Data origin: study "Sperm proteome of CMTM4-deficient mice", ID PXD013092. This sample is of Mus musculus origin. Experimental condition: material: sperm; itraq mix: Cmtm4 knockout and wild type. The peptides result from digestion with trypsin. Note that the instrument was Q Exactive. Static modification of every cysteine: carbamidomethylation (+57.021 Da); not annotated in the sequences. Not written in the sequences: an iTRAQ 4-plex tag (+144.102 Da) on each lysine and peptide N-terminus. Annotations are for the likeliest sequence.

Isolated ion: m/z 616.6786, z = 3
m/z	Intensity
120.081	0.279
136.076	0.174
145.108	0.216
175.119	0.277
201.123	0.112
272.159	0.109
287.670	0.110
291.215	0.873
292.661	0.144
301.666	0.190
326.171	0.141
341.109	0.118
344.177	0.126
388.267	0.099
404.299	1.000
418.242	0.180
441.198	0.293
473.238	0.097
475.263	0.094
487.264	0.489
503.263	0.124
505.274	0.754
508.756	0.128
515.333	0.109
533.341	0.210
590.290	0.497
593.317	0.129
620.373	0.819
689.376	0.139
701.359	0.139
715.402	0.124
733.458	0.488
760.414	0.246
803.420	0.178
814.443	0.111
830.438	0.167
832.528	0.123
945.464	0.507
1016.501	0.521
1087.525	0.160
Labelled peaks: 291.215 is y1+ | 404.299 is y2+ | 533.341 is y3+ | 620.373 is y4+ | 733.458 is y5+ | 832.528 is y6+ | 418.242 is b3+ | 505.274 is b4+ | 830.438 is b7+ | 945.464 is b8+ | 1016.501 is b9+ | 515.333 is y3-H2O+ | 487.264 is b4-H2O+ | 201.123 is int(LS) | 326.171 is int(PLD) | 441.198 is int(PLDD) | 145.108 is whole tag
Possible sequences:
1. TTASPLDDAVLSELK (99%)
Modifications: only the fixed ones
Chemical formula: C75[13C]6H138N18[15N]2O28
Mass error: +0.4 ppm
Intensity explained: 65%
Cleavages seen: 10 of 14
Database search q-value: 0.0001
Protein match: ATP synthase peripheral stalk subunit OSCP, mitochondrial (Atp5po, Q9DB20)
Measured neutral mass: 1847.014 Da
Peptide ends: one end was not made by the enzyme
Stretches of unproven order: T1-A3, P5-D7